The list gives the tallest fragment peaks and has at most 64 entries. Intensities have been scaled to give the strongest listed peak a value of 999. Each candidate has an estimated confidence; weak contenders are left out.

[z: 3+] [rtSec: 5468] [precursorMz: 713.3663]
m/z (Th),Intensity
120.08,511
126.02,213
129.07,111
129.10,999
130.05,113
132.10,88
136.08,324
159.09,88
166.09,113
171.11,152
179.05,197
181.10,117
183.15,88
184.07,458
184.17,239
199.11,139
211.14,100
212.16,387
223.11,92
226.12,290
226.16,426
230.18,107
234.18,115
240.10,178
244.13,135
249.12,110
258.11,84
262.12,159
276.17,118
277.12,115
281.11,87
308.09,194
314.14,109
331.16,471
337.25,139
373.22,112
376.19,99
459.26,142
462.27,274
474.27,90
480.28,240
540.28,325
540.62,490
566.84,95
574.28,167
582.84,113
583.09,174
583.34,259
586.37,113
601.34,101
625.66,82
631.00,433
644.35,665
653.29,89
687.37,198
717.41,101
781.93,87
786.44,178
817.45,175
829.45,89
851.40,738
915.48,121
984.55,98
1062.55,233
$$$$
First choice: PTFKFDDPKFEVIDKPQS (prob. 0.99)
Modified residues: none | Chemical formula: C100H148N22O30 | Calculated monoisotopic mass: 2137.0732 Da | Precursor error: +1.8 ppm | Matched intensity: 32% | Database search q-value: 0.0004 | Protein: ATP synthase peripheral stalk subunit F6, mitochondrial (Atp5pf, P97450) | Location: 91-108 | Measured neutral mass: 2137.077 Da | Residues whose order the peaks leave open: P1-T2, F3-K4, F5-D7, P8-K9, P16-S18
Annotation:
m/z 120.08: F immonium
m/z 171.11: a2
m/z 181.10: b2-H2O
m/z 199.11: b2
m/z 314.14: y3-NH3
m/z 331.16: y3
m/z 373.22: int. PKF
m/z 376.19: int. FEV
m/z 459.26: y4
m/z 474.27: b4
m/z 574.28: y5
m/z 601.34: int. PKFEV
m/z 644.35: y11(2+)
m/z 687.37: y6
m/z 786.44: y7
m/z 851.40: b7
m/z 915.48: y8
m/z 1062.55: y9

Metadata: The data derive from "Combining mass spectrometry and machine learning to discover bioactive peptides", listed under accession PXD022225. This one is from Mus musculus. No protease was added before measurement. Spectra were acquired by HCD fragmentation.